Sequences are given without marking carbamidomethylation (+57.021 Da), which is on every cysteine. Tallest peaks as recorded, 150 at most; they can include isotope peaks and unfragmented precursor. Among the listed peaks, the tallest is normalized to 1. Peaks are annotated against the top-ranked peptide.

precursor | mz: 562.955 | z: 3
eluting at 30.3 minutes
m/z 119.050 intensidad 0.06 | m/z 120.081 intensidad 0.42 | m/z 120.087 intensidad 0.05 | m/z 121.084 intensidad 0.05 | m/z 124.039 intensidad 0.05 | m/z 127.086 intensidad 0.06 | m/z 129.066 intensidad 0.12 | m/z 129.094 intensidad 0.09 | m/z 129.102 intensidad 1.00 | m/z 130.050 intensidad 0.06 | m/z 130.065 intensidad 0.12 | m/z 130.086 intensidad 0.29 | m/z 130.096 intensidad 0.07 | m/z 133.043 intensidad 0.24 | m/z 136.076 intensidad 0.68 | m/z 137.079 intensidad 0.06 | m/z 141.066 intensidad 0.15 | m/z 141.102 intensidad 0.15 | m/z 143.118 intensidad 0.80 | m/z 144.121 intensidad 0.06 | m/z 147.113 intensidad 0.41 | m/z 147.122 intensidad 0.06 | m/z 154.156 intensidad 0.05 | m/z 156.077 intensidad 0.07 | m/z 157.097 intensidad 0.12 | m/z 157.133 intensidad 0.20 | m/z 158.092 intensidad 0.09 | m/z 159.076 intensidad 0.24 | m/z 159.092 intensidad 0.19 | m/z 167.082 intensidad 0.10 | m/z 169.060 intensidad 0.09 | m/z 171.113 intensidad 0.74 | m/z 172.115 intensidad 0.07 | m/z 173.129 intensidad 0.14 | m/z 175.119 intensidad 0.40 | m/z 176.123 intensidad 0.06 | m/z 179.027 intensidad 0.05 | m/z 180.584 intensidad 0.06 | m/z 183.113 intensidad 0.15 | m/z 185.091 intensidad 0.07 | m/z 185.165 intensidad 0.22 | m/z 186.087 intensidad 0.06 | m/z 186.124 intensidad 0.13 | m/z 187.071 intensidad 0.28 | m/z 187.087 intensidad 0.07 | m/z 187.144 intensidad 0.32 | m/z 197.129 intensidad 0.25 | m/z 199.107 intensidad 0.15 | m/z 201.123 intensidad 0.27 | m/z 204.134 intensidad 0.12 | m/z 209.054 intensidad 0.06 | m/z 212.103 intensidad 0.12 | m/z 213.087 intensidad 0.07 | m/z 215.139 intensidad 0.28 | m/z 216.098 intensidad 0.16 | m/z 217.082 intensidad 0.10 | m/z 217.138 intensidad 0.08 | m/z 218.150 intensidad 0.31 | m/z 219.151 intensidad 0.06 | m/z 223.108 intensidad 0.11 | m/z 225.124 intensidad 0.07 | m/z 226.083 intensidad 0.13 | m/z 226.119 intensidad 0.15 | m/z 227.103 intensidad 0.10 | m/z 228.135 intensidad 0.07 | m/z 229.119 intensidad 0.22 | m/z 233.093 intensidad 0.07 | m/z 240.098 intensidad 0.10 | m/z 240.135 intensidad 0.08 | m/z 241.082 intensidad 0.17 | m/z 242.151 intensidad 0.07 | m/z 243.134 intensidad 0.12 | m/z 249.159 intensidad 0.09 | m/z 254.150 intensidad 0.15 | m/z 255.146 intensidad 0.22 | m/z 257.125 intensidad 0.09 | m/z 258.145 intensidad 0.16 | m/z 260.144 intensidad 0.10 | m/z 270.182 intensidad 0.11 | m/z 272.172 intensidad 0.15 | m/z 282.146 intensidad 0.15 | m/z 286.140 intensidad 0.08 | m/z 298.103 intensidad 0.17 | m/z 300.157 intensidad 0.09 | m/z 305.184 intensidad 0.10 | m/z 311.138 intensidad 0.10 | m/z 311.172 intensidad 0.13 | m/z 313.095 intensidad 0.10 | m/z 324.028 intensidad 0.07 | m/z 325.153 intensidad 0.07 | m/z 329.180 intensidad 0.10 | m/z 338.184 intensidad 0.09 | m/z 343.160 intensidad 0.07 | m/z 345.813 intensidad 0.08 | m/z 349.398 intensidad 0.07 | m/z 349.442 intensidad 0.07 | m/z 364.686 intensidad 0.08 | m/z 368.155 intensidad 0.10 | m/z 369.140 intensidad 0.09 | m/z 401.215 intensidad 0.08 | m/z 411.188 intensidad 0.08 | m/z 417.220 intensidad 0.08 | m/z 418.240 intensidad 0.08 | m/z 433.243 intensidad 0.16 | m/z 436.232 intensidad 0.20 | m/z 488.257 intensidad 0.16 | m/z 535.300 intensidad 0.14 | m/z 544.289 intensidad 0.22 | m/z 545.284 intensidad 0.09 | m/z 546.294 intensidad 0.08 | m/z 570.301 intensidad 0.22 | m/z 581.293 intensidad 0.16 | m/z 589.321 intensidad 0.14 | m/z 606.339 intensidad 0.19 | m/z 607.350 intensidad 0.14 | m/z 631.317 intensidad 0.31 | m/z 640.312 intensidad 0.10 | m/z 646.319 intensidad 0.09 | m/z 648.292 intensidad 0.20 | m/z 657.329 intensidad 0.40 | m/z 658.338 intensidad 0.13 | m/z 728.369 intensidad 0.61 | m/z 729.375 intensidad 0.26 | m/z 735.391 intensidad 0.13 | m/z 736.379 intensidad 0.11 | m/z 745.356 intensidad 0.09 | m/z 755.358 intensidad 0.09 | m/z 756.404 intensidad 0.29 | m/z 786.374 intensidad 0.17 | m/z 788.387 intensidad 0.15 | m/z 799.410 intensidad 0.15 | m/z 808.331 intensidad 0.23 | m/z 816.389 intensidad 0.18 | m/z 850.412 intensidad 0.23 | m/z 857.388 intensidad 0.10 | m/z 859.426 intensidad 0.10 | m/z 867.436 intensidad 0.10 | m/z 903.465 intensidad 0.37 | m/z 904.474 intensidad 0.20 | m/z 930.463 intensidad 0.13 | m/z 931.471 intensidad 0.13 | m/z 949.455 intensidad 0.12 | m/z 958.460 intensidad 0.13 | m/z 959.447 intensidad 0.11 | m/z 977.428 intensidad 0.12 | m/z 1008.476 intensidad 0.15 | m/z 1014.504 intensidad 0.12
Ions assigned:
ion	m/z
y1 +K	147.11
y2 +G	204.13
y3 +T	305.18
y5 +GA	433.24
y6 +H	570.30
y7 +S	657.33
y8 +V	756.40
y9 +F	903.47
b2 +VA	171.11
b3 +V	270.18
y1-18	129.10
y1-17	130.09
y2-18	186.12
y7-17	640.31
y10-17	1014.50
a2	143.12
int(GAQ)	257.13
int(AVE-18)	282.15
int(AVE)	300.16
imm. F	120.08
imm. F 13C	121.08
a2 13C	144.12
b2 13C	172.12
y7 13C	658.34
y9 13C	904.47
Sequence: VAVEEGAQFVSHGATGK [99%]
Elemental formula: C73H115N21O25; Monoisotopic mass: 1685.8373 Da; Intensity explained: 28%; Bonds covered: 10 of 16; From protein: Argininosuccinate synthase (RRG08_031016, A0AAE1AEI9); Location: 110-126

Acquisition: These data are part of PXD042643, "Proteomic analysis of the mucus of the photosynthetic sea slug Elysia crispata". Species: Elysia crispata. Sample conditions: material: mucus; time: adult. Enzymatic digestion was performed using trypsin. Run on Q Exactive, fragmented with HCD.